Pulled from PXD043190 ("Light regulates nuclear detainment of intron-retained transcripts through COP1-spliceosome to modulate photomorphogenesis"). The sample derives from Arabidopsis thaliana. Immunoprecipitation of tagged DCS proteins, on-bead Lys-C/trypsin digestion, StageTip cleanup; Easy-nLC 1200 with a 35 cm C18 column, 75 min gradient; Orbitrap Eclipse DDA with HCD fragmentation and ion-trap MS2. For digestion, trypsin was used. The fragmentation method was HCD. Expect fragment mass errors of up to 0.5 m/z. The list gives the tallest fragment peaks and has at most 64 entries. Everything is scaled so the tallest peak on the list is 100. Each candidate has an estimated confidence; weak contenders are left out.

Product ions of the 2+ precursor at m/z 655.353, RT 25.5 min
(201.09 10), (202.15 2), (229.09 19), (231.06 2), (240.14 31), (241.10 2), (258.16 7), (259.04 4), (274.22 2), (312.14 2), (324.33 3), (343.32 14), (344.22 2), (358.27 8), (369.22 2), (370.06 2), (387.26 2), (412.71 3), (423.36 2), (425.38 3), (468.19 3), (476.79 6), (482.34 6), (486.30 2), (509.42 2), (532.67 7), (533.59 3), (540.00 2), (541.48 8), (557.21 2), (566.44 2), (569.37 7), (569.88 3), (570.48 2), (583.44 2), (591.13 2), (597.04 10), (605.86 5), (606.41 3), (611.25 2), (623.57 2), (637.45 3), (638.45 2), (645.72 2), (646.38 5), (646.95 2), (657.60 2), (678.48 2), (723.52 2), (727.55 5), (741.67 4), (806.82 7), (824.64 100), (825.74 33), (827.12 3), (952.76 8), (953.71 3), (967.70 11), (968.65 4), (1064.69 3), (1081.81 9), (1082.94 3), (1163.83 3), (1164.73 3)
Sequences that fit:
1. VEEKPASPEPVK	99%
Bonds covered: 7 of 11 | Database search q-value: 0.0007 | Precursor neutral mass: 1308.691 Da | Peptide ends: one end was not made by the enzyme | Residues whose order the peaks leave open: V1-E2, A6-S7, P8-E9, P10-V11
Annotation: 201.09 [a2], 229.09 [b2], 343.32 [y3], 358.27 [b3], 486.30 [b4], 541.48 [y10++], 566.44 [b5-NH3], 569.37 [y5], 583.44 [b5], 597.04 [y11-H2O++], 637.45 [b6-NH3], 723.52 [b7-H2O], 727.55 [y7], 741.67 [b7], 824.64 [y8], 825.74 [y8 iso1], 952.76 [y9], 953.71 [y9 iso1], 967.70 [b9], 968.65 [b9 iso1], 1081.81 [y10], 1082.94 [y10 iso1], 1163.83 [b11]